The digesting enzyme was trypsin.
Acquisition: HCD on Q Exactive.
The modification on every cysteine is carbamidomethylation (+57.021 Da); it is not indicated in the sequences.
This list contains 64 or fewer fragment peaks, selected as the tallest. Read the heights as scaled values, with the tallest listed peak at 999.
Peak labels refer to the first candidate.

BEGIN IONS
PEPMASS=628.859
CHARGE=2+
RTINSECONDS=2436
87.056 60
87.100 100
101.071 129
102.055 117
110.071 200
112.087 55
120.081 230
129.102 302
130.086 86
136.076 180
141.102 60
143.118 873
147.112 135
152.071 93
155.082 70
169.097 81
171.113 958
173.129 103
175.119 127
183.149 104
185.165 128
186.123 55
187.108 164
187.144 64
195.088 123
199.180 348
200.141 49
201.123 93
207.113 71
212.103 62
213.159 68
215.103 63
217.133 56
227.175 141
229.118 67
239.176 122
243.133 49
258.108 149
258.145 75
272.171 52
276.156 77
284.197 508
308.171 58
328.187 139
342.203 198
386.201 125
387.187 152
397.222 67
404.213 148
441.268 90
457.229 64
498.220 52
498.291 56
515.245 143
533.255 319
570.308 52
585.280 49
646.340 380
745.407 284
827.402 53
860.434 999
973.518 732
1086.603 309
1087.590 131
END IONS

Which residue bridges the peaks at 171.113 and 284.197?
Peak-to-peak difference 113.084; matches leucine or isoleucine (L/I), residue mass 113.084.

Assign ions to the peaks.
m/z 147.112: y1 +K
m/z 276.156: y2 +E
m/z 404.213: y3 +Q
m/z 533.255: y4 +E
m/z 646.340: y5 +I
m/z 745.407: y6 +V
m/z 860.434: y7 +D
m/z 973.518: y8 +L
m/z 1086.603: y9 +I
m/z 171.113: b2 +AV
m/z 284.197: b3 +I
m/z 129.102: y1-H2O
m/z 130.086: y1-NH3
m/z 258.145: y2-H2O
m/z 386.201: y3-H2O
m/z 387.187: y3-NH3
m/z 515.245: y4-H2O
m/z 143.118: a2
m/z 185.165: int. VI-CO
m/z 187.108: int. DV-CO
m/z 199.180: int. IL-CO
m/z 201.123: int. LD-CO
m/z 213.159: int. VI
m/z 215.103: int. DV
m/z 227.175: int. IL
m/z 229.118: int. LD
m/z 243.133: int. IE
m/z 258.108: int. EQ
m/z 328.187: int. LDV
m/z 342.203: int. ILD
m/z 441.268: int. VILD
m/z 457.229: int. DVIE
m/z 101.071: immonium Q
m/z 102.055: immonium E

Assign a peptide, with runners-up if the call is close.
AVILDVIEQEK
Posterior probability: 0.99
Other candidates: n/a

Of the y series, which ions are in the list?
y1, y2, y3, y4, y5, y6, y7, y8 and y9.

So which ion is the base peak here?
The peak at m/z 860.434 is assigned to y7, which represents the last 7 residues (DVIEQEK), charge 1+.